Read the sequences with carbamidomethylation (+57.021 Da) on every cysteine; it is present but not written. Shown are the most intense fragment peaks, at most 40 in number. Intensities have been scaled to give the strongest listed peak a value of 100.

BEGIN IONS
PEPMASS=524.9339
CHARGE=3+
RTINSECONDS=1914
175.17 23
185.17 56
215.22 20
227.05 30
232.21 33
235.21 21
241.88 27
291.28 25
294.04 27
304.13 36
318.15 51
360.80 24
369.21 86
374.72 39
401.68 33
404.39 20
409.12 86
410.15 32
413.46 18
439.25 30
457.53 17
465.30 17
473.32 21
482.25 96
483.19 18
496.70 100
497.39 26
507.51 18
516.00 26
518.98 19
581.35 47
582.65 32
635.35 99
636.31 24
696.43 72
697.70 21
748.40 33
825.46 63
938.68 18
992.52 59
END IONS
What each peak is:
- y1 +R, 175.17
- y2 +G, 232.21
- y3 +H, 369.21
- y3²⁺, 185.17
- y4 +L, 482.25
- y4²⁺, 241.88
- y5 +V, 581.35
- y5²⁺, 291.28
- y6 +D, 696.43
- y7 +E, 825.46
- y7²⁺, 413.46
- y8 +L, 938.68
- y10²⁺ +PE, 582.65
- y12³⁺ +HD, 473.32
- b3 +RHD, 409.12
- b5 +PE, 635.35
- b5²⁺, 318.15
- b6 +L, 748.40
- b6²⁺, 374.72
- b7²⁺ +E, 439.25
- b8 +D, 992.52
- b8²⁺, 496.70
- y2-NH3, 215.22
- y4-NH3, 465.30
- y7-H2O²⁺, 404.39
- prec-H2O³⁺, 518.98
- b3+i, 410.15
- y4+i, 483.19
- b5+i, 636.31
Top candidate: RHDPELEDVLHGR
P(correct): 0.99
Modifications: none | Molecular formula: C66H105N23O22 | Monoisotopic mass: 1571.7805 Da | Cleavages seen: 10 of 12 | Protein: Phosphoenolpyruvate carboxylase (ppc, A0A1S1P929) | Location: 44-56 | Neutral mass: 1571.780 Da

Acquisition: The sample was sourced from Methylorubrum extorquens PA1. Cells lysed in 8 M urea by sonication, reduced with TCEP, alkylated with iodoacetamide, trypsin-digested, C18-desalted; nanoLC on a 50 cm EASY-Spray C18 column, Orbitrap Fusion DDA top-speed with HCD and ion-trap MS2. Sample conditions: strain: PA1; material: bacterial cells. The sample was digested using trypsin. Run on Orbitrap Fusion, fragmented with HCD. Fragment masses are of low resolution, good to about 0.5 m/z.